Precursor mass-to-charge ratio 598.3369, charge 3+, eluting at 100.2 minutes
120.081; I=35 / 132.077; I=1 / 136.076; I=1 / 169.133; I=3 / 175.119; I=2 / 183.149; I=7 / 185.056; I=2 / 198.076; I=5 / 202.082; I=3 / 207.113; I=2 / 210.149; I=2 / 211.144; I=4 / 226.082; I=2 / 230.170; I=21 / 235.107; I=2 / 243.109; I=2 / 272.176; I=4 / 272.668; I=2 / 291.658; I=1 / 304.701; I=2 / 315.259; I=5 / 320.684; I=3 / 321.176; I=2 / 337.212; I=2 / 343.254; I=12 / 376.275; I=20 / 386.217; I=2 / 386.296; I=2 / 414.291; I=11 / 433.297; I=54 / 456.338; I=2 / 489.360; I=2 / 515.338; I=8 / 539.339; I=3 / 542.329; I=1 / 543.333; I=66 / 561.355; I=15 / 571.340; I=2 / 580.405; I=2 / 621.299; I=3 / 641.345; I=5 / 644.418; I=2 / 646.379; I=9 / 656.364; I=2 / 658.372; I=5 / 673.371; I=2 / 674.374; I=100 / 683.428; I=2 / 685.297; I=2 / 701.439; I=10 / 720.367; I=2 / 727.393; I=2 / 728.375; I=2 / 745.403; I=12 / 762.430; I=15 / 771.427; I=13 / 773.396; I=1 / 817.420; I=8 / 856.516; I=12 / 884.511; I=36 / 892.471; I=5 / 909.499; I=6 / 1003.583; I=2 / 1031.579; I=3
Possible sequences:
#1 [TMT6plex]-LAEMPLFSNQGK[TMT6plex], probability 0.99
Modified residues: a TMT 6/10/11-plex tag on the N-terminus and a TMT 6/10/11-plex tag on K12 | Formula: C75[13C]8H135N17[15N]2O22S | Precursor mass error: -3.9 ppm | Share of listed intensity explained: 85% | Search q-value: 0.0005 | Precursor neutral mass: 1791.989 Da | Residues the ladder does not order: S8-N9
Fragment ions:
120.081  imm F
183.149  PL-CO internal
202.082  SN internal
207.113  FS-CO internal
211.144  PL internal
230.170  intact tag
235.107  FS internal
243.109  NQ internal
272.668  y3-NH3++
315.259  a1
343.254  b1
376.275  y1
386.296  a2
414.291  b2
433.297  y2
515.338  a3
543.333  b3
561.355  y3
646.379  a4
656.364  b4-H2O
658.372  y4-NH3
674.374  b4
745.403  y5-NH3
762.430  y5
771.427  b5
856.516  a6
884.511  b6
892.471  y6-NH3
909.499  y6
1003.583  a7
1031.579  b7

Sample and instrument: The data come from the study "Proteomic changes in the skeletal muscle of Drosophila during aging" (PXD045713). The sample was taken from Drosophila melanogaster. Sample details: run type: fraction series; strain: w1118; material: thorax (skeletal muscle), male; mixed conditions: age 1 week and 8 weeks; fraction: 8. Digestion: trypsin. Precursors were fragmented using HCD; instrument: Orbitrap Fusion.